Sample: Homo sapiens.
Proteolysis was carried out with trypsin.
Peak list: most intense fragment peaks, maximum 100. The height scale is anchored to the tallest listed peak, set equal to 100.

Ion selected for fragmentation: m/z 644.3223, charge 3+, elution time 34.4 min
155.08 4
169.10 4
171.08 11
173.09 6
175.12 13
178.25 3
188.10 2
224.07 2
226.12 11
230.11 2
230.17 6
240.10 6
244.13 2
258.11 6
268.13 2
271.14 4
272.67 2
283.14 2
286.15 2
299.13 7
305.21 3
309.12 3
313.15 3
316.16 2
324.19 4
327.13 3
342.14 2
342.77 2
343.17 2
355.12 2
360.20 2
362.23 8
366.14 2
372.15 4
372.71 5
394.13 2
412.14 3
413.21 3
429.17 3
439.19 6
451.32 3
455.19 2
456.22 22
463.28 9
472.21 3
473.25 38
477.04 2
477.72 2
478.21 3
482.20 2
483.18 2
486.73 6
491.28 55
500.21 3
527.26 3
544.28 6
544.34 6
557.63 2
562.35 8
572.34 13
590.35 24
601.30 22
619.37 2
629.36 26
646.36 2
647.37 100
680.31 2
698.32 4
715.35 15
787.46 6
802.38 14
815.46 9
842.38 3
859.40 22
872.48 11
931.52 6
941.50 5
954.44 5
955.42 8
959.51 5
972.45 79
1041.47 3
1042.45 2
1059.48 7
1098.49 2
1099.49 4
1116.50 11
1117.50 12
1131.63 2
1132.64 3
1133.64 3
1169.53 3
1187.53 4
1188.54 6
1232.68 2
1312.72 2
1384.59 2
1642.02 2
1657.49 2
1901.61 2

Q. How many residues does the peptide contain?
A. The peptide is 18 residues long.

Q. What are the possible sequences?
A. [+304.2071]-GEVGPAGSP[+15.9949]GSNGAP[+15.9949]GQR - 90%

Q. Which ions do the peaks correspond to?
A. internal GP 155.08, internal PA 169.10, internal P[+15.9949]G 171.08, y1+ 175.12, internal GPA 226.12, internal GSP[+15.9949]-H2O 240.10, internal GSP[+15.9949] 258.11, internal GPAG 283.14, y2-NH3+ 286.15, internal P[+15.9949]GQ 299.13, tag ion 305.21, internal PAGS 313.15, y3-NH3+ 343.17, y3+ 360.20, b1+ 362.23, internal P[+15.9949]GSN 372.15, internal P[+15.9949]GSNG 429.17, y4-NH3+ 456.22, a2+ 463.28, y4+ 473.25, y10-H2O++ 477.72, y10-NH3++ 478.21, y10++ 486.73, b2+ 491.28, internal P[+15.9949]GSNGA 500.21, y5-NH3+ 527.26, y5+ 544.28, a3+ 562.35, b3-H2O+ 572.34, b3+ 590.35, y6+ 601.30, a4+ 619.37, b4-H2O+ 629.36, b4+ 647.37, y7-NH3+ 698.32, y7+ 715.35, a6+ 787.46, y8+ 802.38, b6+ 815.46, y9-NH3+ 842.38, y9+ 859.40, b7+ 872.48, a8+ 931.52, b8-H2O+ 941.50, y10-H2O+ 954.44, y10-NH3+ 955.42, b8+ 959.51, y10+ 972.45, y11-H2O+ 1041.47, y11-NH3+ 1042.45, y11+ 1059.48, y12-H2O+ 1098.49, y12+ 1116.50, y12+ isotope 1117.50, y13-H2O+ 1169.53, y13+ 1187.53, y13+ isotope 1188.54

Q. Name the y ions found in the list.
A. y1, y3, y4, y5, y6, y7, y8, y9, y10, y11, y12 and y13.

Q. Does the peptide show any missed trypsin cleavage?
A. It has none.